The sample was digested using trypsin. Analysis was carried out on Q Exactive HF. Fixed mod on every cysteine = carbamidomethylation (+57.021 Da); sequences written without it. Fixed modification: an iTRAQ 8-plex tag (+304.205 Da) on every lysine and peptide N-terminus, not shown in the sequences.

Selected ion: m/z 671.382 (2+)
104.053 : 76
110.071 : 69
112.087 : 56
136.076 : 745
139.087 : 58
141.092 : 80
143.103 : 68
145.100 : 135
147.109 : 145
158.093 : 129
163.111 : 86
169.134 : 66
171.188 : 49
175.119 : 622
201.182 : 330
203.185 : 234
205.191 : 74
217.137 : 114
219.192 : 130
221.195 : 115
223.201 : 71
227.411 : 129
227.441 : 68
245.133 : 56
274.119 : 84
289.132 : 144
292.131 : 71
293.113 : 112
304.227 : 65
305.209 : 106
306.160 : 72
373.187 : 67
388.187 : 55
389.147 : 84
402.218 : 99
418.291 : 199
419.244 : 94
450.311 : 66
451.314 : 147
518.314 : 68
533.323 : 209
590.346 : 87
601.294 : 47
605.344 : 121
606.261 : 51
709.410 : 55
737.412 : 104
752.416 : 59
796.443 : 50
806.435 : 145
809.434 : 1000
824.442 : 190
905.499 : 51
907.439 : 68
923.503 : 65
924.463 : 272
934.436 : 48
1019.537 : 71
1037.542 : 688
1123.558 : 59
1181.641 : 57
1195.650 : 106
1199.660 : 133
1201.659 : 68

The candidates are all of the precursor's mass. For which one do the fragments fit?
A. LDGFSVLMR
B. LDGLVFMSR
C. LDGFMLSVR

The answer is A. b and y ions with a match: 14 for A, 7 for B and 9 for C.

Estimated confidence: strong
What each peak is:
y7	809.434
y1	175.119
y8	924.463
b2	533.323
b1	418.291
b5	824.442
b5-H2O	806.435
y2-NH3	289.132
y1-NH3	158.093
y5	605.344
int LM-CO	217.137
b4	737.412
y3-NH3	402.218
y3	419.244
b3	590.346
int GFS-H2O	274.119
Imm-M	104.053
y2	306.160
int GFS	292.131
y4	518.314
y8-NH3	907.439
b6	923.503
y6	752.416
int LM	245.133
Imm-R-NH3	112.087
b6-H2O	905.499